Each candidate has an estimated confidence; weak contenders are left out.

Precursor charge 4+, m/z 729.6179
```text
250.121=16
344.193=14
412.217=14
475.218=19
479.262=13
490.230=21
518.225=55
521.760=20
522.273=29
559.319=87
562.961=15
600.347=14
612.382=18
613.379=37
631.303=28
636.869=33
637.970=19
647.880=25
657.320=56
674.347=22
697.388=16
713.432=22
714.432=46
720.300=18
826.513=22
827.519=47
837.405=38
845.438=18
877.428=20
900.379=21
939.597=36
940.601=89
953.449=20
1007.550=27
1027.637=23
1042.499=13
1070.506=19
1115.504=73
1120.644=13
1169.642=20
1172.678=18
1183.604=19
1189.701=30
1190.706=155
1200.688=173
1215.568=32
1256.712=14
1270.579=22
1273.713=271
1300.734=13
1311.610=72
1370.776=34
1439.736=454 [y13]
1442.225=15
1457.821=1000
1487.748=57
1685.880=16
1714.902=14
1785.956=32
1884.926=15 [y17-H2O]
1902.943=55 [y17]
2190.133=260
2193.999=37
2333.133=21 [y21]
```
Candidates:
  EKEPVLTSEDYGKDLVASEGLFHSHK	45%

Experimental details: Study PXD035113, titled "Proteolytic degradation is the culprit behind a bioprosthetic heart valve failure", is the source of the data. Derived from Homo sapiens. Protease: trypsin. Spectra were acquired on maXis.